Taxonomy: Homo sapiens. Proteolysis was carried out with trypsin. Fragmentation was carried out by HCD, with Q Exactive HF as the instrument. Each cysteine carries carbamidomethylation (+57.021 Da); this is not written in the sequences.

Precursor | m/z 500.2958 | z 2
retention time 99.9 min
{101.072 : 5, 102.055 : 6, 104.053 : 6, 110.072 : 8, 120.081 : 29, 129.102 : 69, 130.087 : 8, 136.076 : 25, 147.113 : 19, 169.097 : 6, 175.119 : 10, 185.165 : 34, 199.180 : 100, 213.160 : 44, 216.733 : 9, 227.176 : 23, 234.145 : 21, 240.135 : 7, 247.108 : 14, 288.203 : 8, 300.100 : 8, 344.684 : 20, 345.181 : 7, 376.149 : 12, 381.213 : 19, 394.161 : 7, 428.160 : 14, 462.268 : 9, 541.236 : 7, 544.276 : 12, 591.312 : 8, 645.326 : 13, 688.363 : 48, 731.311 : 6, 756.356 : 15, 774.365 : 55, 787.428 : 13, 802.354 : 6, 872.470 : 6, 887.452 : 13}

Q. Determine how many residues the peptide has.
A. It has 9 residues.

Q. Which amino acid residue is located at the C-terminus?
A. Arginine, symbol R.

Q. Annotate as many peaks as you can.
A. 102.055 imm. E | 175.119 y1 | 185.165 a2 | 213.160 b2 | 344.684 y6++ | 462.268 y4 | 591.312 y5 | 688.363 y6 | 787.428 y7

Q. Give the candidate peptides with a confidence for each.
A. LVVPELSSR - 0.99
Probably co-isolated: LIETYFSK, 2+, precursor 500.77. Ions: 147.113 y1 | 227.176 b2 | 234.145 y2 | 381.213 y3 | 544.276 y4 | 645.326 y5 | 774.365 y6 | 887.452 y7